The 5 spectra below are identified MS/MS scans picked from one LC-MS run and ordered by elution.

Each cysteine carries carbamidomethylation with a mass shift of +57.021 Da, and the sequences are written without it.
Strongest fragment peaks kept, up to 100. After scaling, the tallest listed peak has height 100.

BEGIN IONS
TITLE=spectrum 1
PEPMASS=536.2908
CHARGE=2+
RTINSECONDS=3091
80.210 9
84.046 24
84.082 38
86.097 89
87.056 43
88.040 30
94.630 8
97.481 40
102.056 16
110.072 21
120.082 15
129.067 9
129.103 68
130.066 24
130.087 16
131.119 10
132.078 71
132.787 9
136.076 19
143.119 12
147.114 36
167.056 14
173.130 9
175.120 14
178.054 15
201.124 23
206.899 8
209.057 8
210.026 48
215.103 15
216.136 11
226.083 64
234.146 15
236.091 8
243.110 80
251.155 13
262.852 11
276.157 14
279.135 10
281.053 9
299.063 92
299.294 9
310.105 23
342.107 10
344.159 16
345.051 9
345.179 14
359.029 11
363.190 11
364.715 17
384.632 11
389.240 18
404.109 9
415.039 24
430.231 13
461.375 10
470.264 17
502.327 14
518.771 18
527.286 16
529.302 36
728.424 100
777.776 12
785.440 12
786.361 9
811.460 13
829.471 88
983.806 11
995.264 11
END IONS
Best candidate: NQTPELLEK, probability 99%
Elemental formula: C46H78N12O17 | Calculated mass: 1070.5608 Da | Precursor error: +5.8 ppm | Precursor neutral mass: 1070.567 Da | Cleavage: one end was not made by the enzyme | Residues whose order the peaks leave open: N1-Q2, P4-E5
Fragment ions: 147.114: y1, 276.157: y2, 389.240: y3, 502.327: y4, 728.424: y6, 364.715: y6 2+, 829.471: y7, 243.110: b2, 344.159: b3, 129.103: y1-H2O, 130.087: y1-NH3, 811.460: y7-H2O, 470.264: y8-H2O 2+, 226.083: b2-NH3, 87.056: a1, 527.286: prec-H2O 2+, 84.046: Imm-E-H2O, 84.082: Imm-K-NH3, 86.097: Imm-L/I, 102.056: Imm-E

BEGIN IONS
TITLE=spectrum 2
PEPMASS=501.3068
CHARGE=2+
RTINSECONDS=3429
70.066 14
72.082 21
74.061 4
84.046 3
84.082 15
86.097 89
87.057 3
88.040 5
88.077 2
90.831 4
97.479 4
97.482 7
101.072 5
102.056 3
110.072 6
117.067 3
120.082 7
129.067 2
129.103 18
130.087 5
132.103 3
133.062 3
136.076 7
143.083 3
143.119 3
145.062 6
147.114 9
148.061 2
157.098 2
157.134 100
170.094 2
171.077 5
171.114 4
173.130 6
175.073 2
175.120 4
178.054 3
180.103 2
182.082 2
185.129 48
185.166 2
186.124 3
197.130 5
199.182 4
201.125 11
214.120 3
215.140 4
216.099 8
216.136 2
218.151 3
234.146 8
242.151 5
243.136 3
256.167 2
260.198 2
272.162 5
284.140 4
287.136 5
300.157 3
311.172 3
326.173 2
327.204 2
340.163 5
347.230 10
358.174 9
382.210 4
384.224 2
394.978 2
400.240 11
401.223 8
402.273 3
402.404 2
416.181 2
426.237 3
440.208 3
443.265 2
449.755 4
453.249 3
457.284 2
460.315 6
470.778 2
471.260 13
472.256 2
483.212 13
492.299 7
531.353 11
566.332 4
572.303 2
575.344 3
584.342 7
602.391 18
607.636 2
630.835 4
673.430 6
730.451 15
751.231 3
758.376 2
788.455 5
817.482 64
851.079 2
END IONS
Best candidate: ALSGAAAIISK, probability 99%
Elemental formula: C44H80N12O14 | Calculated mass: 1000.5917 Da | Precursor error: +7.3 ppm | Precursor neutral mass: 1000.599 Da | Cleavage: one end was not made by the enzyme | Residues whose order the peaks leave open: A1-L2
Fragment ions: 147.114: y1, 234.146: y2, 347.230: y3, 460.315: y4, 531.353: y5, 602.391: y6, 673.430: y7, 730.451: y8, 817.482: y9, 185.129: b2, 272.162: b3, 471.260: b6, 129.103: y1-H2O, 130.087: y1-NH3, 216.136: y2-H2O, 400.240: y9-H2O 2+, 311.172: b4-H2O, 382.210: b5-H2O, 453.249: b6-H2O, 157.134: a2, 443.265: a6, 492.299: prec-H2O 2+, 101.072: internal-GA-CO, 117.067: internal-SG-CO, 129.067: internal-GA, 143.083: internal-AA, 145.062: internal-SG, 173.130: internal-LS-CO, 201.125: internal-LS, 214.120: internal-AAA, 216.099: internal-SGA, 256.167: internal-AAI, 287.136: internal-SGAA, 327.204: internal-AAAI, 84.082: Imm-K-NH3, 86.097: Imm-L/I

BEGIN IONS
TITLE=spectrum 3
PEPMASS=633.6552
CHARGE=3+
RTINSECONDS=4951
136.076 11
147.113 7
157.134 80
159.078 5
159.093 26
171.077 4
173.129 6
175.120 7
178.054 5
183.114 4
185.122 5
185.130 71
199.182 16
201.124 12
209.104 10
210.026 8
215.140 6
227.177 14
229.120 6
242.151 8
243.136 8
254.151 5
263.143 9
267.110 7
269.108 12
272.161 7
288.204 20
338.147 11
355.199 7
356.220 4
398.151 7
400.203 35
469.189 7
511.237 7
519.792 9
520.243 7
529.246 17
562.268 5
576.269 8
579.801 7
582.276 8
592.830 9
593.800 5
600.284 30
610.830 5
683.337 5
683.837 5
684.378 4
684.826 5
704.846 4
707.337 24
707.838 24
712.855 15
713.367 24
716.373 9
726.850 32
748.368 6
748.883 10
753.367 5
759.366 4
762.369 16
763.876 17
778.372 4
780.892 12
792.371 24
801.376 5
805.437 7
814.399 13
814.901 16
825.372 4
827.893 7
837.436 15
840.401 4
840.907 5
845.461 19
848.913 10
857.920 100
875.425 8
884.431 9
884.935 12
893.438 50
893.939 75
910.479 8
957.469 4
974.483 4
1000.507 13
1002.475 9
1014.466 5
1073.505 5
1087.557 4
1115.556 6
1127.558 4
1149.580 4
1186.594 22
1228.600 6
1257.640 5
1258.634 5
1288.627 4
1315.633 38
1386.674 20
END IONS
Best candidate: IASTIGRDEGWLAEHML, probability 99%
Elemental formula: C83H131N23O26S | Calculated mass: 1897.9356 Da | Precursor error: +4.3 ppm | Precursor neutral mass: 1897.944 Da | Cleavage: one end was not made by the enzyme | Residues whose order the peaks leave open: G6-G10
Fragment ions: 263.143: y2, 400.203: y3, 529.246: y4, 600.284: y5, 713.367: y6, 707.337: y12 2+, 763.876: y13 2+, 814.399: y14 2+, 857.920: y15 2+, 893.438: y16 2+, 185.130: b2, 272.161: b3, 1000.507: b10, 1186.594: b11, 593.800: b11 2+, 884.431: b16 2+, 511.237: y4-H2O, 582.276: y5-H2O, 848.913: y15-H2O 2+, 254.151: b3-H2O, 355.199: b4-H2O, 875.425: b16-H2O 2+, 157.134: a2, 159.078: internal-AS, 215.140: internal-TI, 267.110: internal-EH, 269.108: internal-HM, 338.147: internal-AEH, 398.151: internal-EHM, 469.189: internal-AEHM, 159.093: Imm-W, 707.838: y12 2+ isotope, 814.901: y14 2+ isotope, 884.935: b16 2+ isotope, 893.939: y16 2+ isotope

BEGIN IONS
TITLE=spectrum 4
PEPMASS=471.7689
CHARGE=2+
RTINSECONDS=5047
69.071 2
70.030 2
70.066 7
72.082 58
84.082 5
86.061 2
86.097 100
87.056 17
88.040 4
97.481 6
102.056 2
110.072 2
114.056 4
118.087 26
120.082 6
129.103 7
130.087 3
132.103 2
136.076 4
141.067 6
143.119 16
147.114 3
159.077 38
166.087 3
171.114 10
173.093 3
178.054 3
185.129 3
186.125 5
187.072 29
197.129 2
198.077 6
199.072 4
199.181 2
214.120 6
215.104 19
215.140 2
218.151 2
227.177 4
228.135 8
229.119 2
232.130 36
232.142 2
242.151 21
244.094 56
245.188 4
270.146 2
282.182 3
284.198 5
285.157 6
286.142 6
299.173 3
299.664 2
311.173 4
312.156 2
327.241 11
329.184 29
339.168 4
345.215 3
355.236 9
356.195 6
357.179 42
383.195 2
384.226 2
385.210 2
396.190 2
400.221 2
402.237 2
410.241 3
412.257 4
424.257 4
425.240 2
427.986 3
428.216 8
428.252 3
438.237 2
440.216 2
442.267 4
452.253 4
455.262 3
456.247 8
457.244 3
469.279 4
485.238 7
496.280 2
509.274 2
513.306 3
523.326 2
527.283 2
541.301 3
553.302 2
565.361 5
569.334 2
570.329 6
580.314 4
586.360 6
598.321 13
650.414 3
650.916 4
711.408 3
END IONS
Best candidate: DAGIIAGLNV, probability 99%
Elemental formula: C41H71N11O14 | Calculated mass: 941.5182 Da | Precursor error: +5.4 ppm | Precursor neutral mass: 941.523 Da | Cleavage: one end was not made by the enzyme | Residues whose order the peaks leave open: D1-A2, I5-A6
Fragment ions: 118.087: y1, 232.130: y2, 345.215: y3, 402.237: y4, 586.360: y6, 187.072: b2, 244.094: b3, 357.179: b4, 541.301: b6, 598.321: b7, 711.408: b8, 214.120: y2-H2O, 215.104: y2-NH3, 384.226: y4-H2O, 385.210: y4-NH3, 456.247: y5-NH3, 569.334: y6-NH3, 339.168: b4-H2O, 452.253: b5-H2O, 580.314: b7-H2O, 88.040: a1, 159.077: a2, 329.184: a4, 513.306: a6, 570.329: a7, 143.119: internal-GI-CO, 171.114: internal-GI, 185.129: internal-IA, 199.181: internal-II-CO, 227.177: internal-II, 228.135: internal-LN, 242.151: internal-AGI, 284.198: internal-GII, 285.157: internal-GLN, 355.236: internal-AGII, 356.195: internal-AGLN, 72.082: Imm-V, 86.097: Imm-L/I, 87.056: Imm-N

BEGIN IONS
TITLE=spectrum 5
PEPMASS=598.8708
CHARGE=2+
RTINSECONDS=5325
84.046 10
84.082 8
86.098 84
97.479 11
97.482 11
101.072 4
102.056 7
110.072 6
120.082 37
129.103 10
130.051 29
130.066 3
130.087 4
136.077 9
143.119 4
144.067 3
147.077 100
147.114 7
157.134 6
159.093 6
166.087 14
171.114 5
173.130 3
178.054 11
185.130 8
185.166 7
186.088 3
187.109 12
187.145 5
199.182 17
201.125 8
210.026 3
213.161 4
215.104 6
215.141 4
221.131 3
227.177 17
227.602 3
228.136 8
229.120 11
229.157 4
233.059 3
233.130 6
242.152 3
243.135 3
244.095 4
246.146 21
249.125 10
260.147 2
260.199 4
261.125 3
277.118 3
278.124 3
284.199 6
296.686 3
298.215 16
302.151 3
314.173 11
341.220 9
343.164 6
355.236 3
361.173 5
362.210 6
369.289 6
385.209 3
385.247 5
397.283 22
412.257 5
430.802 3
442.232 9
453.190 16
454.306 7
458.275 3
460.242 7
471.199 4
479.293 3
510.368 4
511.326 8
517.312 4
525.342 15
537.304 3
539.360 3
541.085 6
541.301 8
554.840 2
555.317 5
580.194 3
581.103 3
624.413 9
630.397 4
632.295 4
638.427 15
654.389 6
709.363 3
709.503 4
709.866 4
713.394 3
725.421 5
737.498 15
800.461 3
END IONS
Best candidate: IIAVIGAVVDVQ, probability 99%
Elemental formula: C55H97N13O16 | Calculated mass: 1195.7176 Da | Precursor error: +7.9 ppm | Precursor neutral mass: 1195.727 Da | Cleavage: one end was not made by the enzyme | Residues whose order the peaks leave open: G6-A7
Fragment ions: 147.077: y1, 246.146: y2, 361.173: y3, 460.242: y4, 800.461: y8, 227.177: b2, 298.215: b3, 397.283: b4, 510.368: b5, 638.427: b7, 737.498: b8, 130.051: y1-NH3, 228.136: y2-H2O, 229.120: y2-NH3, 343.164: y3-H2O, 442.232: y4-H2O, 541.301: y5-H2O, 199.182: a2, 369.289: a4, 709.503: a8, 143.119: internal-AV-CO, 157.134: internal-IA-CO, 171.114: internal-AV, 185.130: internal-IA, 185.166: internal-VI-CO, 187.109: internal-VD-CO, 213.161: internal-VI, 215.104: internal-VD, 242.152: internal-IGA, 284.199: internal-IAV, 314.173: internal-VVD, 341.220: internal-AVIG, 385.209: internal-AVVD, 84.046: Imm-Q-NH3, 86.098: Imm-L/I, 101.072: Imm-Q

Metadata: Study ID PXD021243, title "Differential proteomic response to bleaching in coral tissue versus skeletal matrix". Recorded for this sample: organism: Montipora capitata; material: skeletal matrix; treatment: non-bleached. The digestion used trypsin. Mass spectrometer: Q Exactive. Fragmentation method: HCD.